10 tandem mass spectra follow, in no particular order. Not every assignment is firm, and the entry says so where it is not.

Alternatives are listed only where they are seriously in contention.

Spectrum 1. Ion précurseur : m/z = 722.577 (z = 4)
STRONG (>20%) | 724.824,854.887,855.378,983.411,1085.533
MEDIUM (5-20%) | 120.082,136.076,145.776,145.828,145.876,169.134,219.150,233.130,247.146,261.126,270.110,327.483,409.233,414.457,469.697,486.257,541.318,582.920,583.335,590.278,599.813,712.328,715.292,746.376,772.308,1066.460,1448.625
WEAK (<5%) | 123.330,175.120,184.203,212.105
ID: SPSPC(+57.02)WGPNPVPYPGDLGC(+57.02)HESSPHR
Confidence: 0.90
Intensity explained: 60%; Protein's organism: Homo sapiens; Residues the ladder does not order: S1-W6, P8-N9, P10-V11, P12-Y13, P14-D16, G18-H20, E21-S23, P24-H25
Fragment assignments: 136.076 -> immonium Y, 175.120 -> y1, 212.105 -> internal PN, 233.130 -> internal PY-CO, 261.126 -> internal PY, 270.110 -> internal PGD, 409.233 -> y3, 590.278 -> y10^2+, 712.328 -> y6, 715.292 -> b6, 724.824 -> y13^2+, 772.308 -> b7, 854.887 -> y15^2+, 983.411 -> b9, 1066.460 -> y9, 1448.625 -> y13

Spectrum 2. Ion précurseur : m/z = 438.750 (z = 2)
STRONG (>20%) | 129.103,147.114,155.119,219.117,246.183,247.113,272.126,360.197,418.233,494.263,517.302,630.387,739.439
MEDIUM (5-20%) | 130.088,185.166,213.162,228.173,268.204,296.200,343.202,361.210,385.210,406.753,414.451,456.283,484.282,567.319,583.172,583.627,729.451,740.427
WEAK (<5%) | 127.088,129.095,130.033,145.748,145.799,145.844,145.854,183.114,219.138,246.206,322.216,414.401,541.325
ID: M(+15.99)VLVGDVK
Confidence: 0.99
Intensity explained: 77%; Residues the ladder does not order: none
Fragment assignments: 129.103 -> y1-H2O, 130.088 -> y1-NH3, 147.114 -> y1, 183.114 -> b2-CH4SO, 185.166 -> internal VL-CO, 213.162 -> internal VL, 219.117 -> a2, 228.173 -> y2-H2O, 246.183 -> y2, 247.113 -> b2, 272.126 -> internal VGD, 296.200 -> b3-CH4SO, 343.202 -> y3-H2O, 360.197 -> b3, 361.210 -> y3, 385.210 -> internal LVGD, 406.753 -> precursor-CH4SO^2+, 418.233 -> y4, 517.302 -> y5, 567.319 -> b6-CH4SO, 630.387 -> y6, 729.451 -> y7

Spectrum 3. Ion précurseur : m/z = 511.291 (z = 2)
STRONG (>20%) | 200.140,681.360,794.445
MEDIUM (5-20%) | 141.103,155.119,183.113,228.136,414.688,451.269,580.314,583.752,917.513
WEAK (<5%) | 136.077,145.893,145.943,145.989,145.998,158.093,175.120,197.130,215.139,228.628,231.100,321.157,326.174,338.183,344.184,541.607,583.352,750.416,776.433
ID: NILTEIYR
Confidence: 0.99
Intensity explained: 80%; Protein's organism: Homo sapiens; Residues the ladder does not order: N1-I2
Fragment assignments: 136.077 -> immonium Y, 158.093 -> y1-NH3, 175.120 -> y1, 197.130 -> internal LT-H2O, 200.140 -> a2, 215.139 -> internal LT, 228.136 -> b2, 231.100 -> internal TE, 321.157 -> y2-NH3, 326.174 -> internal LTE-H2O, 338.183 -> y2, 344.184 -> internal LTE, 451.269 -> y3, 580.314 -> y4, 681.360 -> y5, 776.433 -> y6-H2O, 794.445 -> y6

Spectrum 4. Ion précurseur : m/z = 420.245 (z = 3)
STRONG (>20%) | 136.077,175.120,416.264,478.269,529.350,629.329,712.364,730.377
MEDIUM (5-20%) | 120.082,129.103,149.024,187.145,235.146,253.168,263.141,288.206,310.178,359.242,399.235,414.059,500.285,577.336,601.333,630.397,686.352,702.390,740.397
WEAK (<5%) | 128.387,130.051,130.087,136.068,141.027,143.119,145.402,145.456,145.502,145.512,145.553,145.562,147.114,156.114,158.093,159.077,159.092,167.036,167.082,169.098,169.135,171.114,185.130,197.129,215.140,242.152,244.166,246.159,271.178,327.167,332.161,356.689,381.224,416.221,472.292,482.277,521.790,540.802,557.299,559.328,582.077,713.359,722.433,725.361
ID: LRETETLGALR
Confidence: 0.99
Intensity explained: 58%; Protein's organism: Homo sapiens; Residues the ladder does not order: L1-E3
Fragment assignments: 143.119 -> internal LG-CO, 158.093 -> y1-NH3, 171.114 -> internal LG, 175.120 -> y1, 185.130 -> internal AL, 187.145 -> internal TL-CO, 197.129 -> internal TL-H2O, 215.140 -> internal TL, 242.152 -> internal LGA, 253.168 -> b2-NH3, 271.178 -> y2-NH3, 288.206 -> y2, 356.689 -> b6-H2O^2+, 359.242 -> y3, 381.224 -> b3-H2O, 399.235 -> b3, 416.264 -> y4, 472.292 -> a4, 482.277 -> b4-H2O, 500.285 -> b4, 529.350 -> y5, 601.333 -> a5, 629.329 -> b5, 630.397 -> y6, 712.364 -> b6-H2O, 730.377 -> b6

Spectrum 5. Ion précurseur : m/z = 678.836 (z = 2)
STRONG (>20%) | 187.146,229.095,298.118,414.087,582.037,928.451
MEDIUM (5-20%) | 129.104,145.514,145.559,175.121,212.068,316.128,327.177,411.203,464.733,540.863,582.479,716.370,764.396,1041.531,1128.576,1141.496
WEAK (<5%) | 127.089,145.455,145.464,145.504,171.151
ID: NNSLPDENNIAR
Confidence: 0.90
Intensity explained: 57%; Protein's organism: Homo sapiens; Residues the ladder does not order: P5-D6, E7-A11
Fragment assignments: 175.121 -> y1, 212.068 -> b2-NH3, 229.095 -> b2, 298.118 -> b3-H2O, 316.128 -> b3, 411.203 -> b4-H2O, 464.733 -> y8^2+, 716.370 -> y6, 928.451 -> y8, 1041.531 -> y9, 1128.576 -> y10

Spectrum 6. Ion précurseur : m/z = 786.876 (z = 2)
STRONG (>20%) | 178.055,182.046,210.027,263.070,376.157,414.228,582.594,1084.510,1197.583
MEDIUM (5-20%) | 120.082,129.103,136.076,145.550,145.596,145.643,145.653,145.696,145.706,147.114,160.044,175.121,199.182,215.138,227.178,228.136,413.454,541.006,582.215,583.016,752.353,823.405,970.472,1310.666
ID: DM(+15.99)ILNFAEQNSFK
Confidence: 0.99
Intensity explained: 46%; Protein's organism: Homo sapiens; Residues the ladder does not order: D1-M2, E8-F12
Fragment assignments: 120.082 -> immonium F, 129.103 -> y1-H2O, 147.114 -> y1, 199.182 -> internal IL-CO, 227.178 -> internal IL, 228.136 -> internal LN, 263.070 -> b2, 376.157 -> b3, 752.353 -> y6, 823.405 -> y7, 970.472 -> y8, 1084.510 -> y9, 1197.583 -> y10, 1310.666 -> y11

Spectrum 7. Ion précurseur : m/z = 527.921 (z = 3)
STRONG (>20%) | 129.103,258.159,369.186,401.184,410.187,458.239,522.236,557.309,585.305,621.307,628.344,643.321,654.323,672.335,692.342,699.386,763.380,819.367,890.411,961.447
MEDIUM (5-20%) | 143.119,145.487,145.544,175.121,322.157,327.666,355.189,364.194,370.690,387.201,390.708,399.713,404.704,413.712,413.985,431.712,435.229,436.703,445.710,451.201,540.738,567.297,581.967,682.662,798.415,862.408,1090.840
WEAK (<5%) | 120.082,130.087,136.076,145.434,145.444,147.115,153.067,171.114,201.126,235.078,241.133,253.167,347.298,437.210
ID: LREADSM(+15.99)AAVAEM(+15.99)R
Confidence: 0.99
Intensity explained: 76%; Protein's organism: Homo sapiens; Residues the ladder does not order: L1-D5
Fragment assignments: 143.119 -> internal AV-CO, 153.067 -> y2-NH3^2+, 171.114 -> internal AV, 175.121 -> y1, 235.078 -> internal SM(+15.99), 253.167 -> b2-NH3, 258.159 -> y2-CH4SO, 322.157 -> y2, 327.666 -> b6-H2O^2+, 387.201 -> y3-CH4SO, 401.184 -> b7-H2O^2+, 410.187 -> b7^2+, 436.703 -> b8-H2O^2+, 445.710 -> b8^2+, 451.201 -> y3, 458.239 -> y4-CH4SO, 522.236 -> y4, 557.309 -> a5, 567.297 -> b5-H2O, 585.305 -> b5, 621.307 -> y5, 628.344 -> y6-CH4SO, 654.323 -> b6-H2O, 672.335 -> b6, 692.342 -> y6, 699.386 -> y7-CH4SO, 763.380 -> y7, 819.367 -> b7, 890.411 -> b8, 961.447 -> b9

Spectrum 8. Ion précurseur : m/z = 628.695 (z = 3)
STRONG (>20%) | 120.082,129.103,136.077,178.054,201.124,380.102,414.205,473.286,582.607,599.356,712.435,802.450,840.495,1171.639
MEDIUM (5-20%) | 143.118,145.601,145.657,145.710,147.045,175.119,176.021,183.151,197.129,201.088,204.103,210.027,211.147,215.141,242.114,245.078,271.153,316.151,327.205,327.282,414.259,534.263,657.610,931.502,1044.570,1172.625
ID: LRTEVIQLEDTLAQVR
Confidence: 0.90
Intensity explained: 31%; Residues the ladder does not order: L1-V5, D10-L12, A13-V15
Fragment assignments: 175.119 -> y1, 473.286 -> y4, 599.356 -> b5, 712.435 -> b6, 802.450 -> y7, 840.495 -> b7, 931.502 -> y8, 1044.570 -> y9, 1172.625 -> y10

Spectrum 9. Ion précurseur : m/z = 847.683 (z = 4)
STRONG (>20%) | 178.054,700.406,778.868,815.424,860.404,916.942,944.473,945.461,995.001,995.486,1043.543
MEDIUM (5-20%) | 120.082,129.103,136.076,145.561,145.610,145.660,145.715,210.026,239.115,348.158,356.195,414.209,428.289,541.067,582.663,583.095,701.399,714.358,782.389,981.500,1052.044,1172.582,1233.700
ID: unassigned

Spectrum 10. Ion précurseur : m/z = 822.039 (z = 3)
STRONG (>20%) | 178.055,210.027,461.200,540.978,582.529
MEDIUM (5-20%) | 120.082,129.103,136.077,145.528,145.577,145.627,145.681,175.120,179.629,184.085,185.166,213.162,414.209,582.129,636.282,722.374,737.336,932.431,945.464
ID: unidentified

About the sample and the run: Taxonomy: Homo sapiens. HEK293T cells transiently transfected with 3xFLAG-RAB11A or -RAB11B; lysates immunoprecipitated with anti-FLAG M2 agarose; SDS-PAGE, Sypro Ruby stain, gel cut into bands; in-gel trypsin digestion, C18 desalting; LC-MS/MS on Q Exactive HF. Conditions of this sample: strain: HEK293T; material: cell lysate immunoprecipitate; genotype: transient overexpression of 3xFLAG-RAB11B; treatment: pull-down bait: FLAG-RAB11B; extract: anti-FLAG M2 immunoprecipitate, SDS-PAGE in-gel trypsin digest. Cleaved with trypsin. Measured on Q Exactive HF (HCD).